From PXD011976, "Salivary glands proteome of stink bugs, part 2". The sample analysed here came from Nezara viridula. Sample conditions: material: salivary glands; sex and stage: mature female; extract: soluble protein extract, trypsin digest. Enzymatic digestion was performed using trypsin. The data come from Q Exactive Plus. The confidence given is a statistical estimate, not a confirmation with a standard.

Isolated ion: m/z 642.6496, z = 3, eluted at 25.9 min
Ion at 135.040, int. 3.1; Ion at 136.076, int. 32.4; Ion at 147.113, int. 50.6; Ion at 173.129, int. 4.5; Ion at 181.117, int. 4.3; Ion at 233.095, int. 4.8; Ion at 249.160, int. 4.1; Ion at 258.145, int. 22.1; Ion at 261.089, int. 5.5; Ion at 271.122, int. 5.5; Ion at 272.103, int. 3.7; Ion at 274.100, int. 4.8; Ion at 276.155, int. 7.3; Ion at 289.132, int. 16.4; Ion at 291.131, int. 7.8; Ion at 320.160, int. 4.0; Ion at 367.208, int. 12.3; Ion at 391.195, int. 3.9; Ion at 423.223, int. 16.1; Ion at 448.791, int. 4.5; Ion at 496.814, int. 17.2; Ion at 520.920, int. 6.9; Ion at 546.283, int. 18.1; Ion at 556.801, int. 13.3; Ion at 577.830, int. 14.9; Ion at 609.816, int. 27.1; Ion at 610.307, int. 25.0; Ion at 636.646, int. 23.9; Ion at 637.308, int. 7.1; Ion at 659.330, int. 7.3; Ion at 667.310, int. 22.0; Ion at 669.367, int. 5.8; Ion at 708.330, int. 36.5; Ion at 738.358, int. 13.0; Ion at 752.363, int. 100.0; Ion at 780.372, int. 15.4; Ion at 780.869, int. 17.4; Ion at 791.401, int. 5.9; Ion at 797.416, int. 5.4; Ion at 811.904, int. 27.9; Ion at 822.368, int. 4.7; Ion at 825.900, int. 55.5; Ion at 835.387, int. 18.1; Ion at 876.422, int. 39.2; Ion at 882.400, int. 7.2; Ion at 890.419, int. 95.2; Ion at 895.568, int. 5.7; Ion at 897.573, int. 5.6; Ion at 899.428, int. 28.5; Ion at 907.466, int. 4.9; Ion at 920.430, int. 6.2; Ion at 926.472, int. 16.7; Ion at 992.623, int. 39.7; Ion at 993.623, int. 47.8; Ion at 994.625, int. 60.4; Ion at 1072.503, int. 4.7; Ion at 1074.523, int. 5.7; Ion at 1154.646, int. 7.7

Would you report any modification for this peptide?
Yep: cyclisation to pyroglutamate on the N-terminus.

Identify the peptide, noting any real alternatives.
1. [Gln->pyro-Glu]-QVRPEDNLRPEGEFEK (secure, 99%)

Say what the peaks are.
y(1) at 147.113, y(2)-H2O at 258.145, y(2) at 276.155, b(3) at 367.208, y(3) at 423.223, b(9)^2 at 546.283, precursor-H2O^3 at 636.646, b(11)^2 at 659.330, b(6) at 708.330, b(13)^2 at 752.363, y(13)^2 at 780.372, y(13)^2 M+1 at 780.869, b(7) at 822.368, b(14)^2 at 825.900, y(7) at 835.387, b(15)^2 at 890.419, b(9)-NH3 at 1074.523

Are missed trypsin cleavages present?
None were missed.